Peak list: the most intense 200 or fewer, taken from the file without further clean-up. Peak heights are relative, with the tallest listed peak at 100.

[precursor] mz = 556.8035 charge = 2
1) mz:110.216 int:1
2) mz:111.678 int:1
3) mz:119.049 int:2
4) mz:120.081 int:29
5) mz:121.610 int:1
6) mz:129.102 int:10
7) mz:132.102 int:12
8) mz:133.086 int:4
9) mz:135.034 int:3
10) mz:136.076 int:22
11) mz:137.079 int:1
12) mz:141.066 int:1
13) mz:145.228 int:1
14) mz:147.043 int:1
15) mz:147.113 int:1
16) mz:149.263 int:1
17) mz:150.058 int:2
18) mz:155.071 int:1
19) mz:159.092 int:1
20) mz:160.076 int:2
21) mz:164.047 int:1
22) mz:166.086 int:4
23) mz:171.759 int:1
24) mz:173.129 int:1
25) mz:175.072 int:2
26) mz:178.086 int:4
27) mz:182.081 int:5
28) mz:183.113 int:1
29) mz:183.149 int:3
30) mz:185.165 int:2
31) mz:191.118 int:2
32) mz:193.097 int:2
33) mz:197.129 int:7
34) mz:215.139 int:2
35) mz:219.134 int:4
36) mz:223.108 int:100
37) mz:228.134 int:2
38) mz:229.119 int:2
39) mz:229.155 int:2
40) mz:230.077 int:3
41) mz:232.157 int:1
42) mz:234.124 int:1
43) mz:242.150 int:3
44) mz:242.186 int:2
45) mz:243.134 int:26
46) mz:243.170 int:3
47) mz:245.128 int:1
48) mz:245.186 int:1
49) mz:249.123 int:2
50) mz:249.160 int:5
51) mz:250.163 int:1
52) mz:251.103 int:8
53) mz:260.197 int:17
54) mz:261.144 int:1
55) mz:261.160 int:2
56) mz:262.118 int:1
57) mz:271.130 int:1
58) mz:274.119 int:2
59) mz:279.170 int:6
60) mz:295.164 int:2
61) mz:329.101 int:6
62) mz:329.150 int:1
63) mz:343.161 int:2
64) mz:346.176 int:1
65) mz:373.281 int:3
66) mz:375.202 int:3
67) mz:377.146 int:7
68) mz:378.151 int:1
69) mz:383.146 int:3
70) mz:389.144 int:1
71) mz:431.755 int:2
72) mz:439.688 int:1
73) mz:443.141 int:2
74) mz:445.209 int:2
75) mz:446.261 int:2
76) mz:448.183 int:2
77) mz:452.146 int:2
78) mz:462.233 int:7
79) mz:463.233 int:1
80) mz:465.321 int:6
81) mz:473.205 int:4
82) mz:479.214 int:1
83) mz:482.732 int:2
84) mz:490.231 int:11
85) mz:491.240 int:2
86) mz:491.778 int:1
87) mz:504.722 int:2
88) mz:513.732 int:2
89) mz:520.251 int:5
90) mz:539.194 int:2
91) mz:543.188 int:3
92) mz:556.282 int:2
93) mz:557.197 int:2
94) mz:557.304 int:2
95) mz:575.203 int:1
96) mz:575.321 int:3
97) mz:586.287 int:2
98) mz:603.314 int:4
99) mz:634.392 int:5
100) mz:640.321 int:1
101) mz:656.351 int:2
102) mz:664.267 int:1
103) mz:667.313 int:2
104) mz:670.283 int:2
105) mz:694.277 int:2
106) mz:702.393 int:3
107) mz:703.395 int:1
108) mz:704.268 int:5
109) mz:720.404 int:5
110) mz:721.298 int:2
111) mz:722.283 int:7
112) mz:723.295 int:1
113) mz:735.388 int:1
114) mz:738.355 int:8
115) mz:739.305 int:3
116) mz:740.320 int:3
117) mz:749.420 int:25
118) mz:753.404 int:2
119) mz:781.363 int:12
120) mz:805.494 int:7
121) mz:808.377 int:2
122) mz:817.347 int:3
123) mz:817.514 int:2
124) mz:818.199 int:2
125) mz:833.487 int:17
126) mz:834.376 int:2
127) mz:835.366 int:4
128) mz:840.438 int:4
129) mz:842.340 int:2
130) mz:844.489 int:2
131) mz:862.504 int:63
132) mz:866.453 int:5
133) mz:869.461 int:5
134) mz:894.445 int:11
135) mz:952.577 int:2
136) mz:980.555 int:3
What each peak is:
y1 132.10
y2 260.20
y3 373.28
y5 634.39
y6 749.42
y7 862.50
y7²⁺ 431.76
b2 251.10
b4 479.21
b6 740.32
y2-H2O 242.19
y2-NH3 243.17
y7-H2O 844.49
b3-H2O 346.18
a2 223.11
int LD 229.12
int DN 230.08
int NF-CO 234.12
int FI 261.16
int NF 262.12
int LDN 343.16
int NFI 375.20
int DNF 377.15
int LDNF 490.23
Imm-F 120.08
Imm-Y 136.08
Imm-Y iso1 137.08
int DNF iso1 378.15
Putative peptide: SYLDNFIKI
Confidence: 0.99
Mods: none
Precursor error: +1.0 ppm
Matched intensity: 50%
Bonds covered: 6 of 8
Source protein: Serine/threonine-protein kinase PAK 4 (PAK4, O96013)
Residues: 319-327
Protein's organism: Homo sapiens
Precursor neutral mass: 1111.592 Da

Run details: Material from Homo sapiens was analysed. The sample: material: primary tumor tissue (large intestine); clinical group: colorectal adenocarcinoma; extract: HLA class I peptides (W6/32 immunoprecipitation). Measurement was carried out with no protease digestion. Analysis was carried out on Orbitrap Ascend.